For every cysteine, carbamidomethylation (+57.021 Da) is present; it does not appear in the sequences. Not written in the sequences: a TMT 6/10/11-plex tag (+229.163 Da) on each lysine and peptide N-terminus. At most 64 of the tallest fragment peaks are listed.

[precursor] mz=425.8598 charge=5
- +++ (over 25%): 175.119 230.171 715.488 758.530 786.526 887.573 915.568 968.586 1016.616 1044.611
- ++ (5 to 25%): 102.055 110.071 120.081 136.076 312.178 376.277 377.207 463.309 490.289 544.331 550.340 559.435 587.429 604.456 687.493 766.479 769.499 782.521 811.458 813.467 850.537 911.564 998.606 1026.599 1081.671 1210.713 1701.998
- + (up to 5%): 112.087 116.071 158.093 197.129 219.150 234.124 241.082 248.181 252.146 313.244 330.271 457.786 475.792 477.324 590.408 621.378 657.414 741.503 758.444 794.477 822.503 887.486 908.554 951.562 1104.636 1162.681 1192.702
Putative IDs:
1. KQAEEIGEKLHR (confidence 0.99)
PTMs: only the fixed ones | Mass error: +0.1 ppm | Share of listed intensity explained: 78% | Backbone bonds with an ion: 10 of 11 | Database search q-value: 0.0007 | Measured neutral mass: 2124.263 Da
Fragment annotation:
102.055  E immonium
110.071  H immonium
112.087  R-NH3 immonium
158.093  y1-NH3
175.119  y1
230.171  intact tag
312.178  y2
475.792  y6-H2O++
544.331  internal-GEK
559.435  a1
587.429  b1
657.414  internal-IGEK
687.493  a2
715.488  b2
758.530  a3
769.499  b3-NH3
782.521  y4
786.526  b3
887.573  a4
911.564  y5
915.568  b4
951.562  y6-NH3
968.586  y6
1016.616  a5
1026.599  b5-H2O
1044.611  b5
1081.671  y7
1192.702  y8-H2O
1210.713  y8

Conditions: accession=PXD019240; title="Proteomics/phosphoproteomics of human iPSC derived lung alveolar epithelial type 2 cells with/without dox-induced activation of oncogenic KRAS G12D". The sample was obtained from Homo sapiens. Conditions of this sample: strain: iPSC line with NKX2-1 GFP and SFTPC tdTomato reporters; material: iPSC-derived alveolar epithelial type 2 cells; genotype: doxycycline-inducible KRAS G12D in AAVS1; extract: whole proteome; tmt mix: doxycycline vs vehicle. Proteolytic enzyme: trypsin. Instrument used: Q Exactive HF-X. Charge deconvolution was applied to those fragments whose charge was readable.